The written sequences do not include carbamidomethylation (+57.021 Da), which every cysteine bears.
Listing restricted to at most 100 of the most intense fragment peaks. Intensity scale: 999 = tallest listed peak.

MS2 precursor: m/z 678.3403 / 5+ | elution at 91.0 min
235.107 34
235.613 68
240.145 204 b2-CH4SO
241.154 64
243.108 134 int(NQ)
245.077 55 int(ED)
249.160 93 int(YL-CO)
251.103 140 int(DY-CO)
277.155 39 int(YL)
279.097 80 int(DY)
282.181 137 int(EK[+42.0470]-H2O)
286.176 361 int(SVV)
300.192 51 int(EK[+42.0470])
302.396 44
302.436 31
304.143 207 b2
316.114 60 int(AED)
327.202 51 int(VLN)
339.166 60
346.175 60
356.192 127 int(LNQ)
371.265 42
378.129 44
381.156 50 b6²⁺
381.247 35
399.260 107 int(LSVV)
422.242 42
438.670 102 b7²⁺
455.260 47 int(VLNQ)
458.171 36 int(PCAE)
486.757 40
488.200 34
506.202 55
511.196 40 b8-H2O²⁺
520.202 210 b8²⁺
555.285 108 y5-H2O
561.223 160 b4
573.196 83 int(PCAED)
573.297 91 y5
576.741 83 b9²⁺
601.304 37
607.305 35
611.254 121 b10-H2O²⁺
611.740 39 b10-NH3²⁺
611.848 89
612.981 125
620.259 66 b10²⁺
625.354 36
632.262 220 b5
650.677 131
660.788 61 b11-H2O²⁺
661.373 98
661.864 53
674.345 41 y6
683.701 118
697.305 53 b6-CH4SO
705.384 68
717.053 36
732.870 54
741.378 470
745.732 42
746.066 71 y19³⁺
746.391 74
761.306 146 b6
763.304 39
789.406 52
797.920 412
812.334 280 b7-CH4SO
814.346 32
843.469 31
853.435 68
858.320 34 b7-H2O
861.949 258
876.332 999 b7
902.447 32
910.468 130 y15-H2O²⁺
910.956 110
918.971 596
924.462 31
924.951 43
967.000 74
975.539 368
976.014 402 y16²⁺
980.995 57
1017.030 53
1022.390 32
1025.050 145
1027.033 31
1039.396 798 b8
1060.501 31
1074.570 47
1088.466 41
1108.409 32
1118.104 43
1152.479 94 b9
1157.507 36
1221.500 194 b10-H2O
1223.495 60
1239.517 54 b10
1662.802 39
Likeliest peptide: RM[+15.9949]PCAEDYLSVVLNQLCVLHEK[+42.0470]TPVSDR, less likely
Observed mass: 3386.665 Da

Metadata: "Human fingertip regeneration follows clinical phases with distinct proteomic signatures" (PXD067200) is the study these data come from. The sample analysed here came from Homo sapiens. Sample details: material: wound fluid; clinical group: fingertip amputation wound; treatment: silicone finger cap. Proteolysis was carried out with trypsin. The mass spectrometer used for acquisition was Q Exactive HF.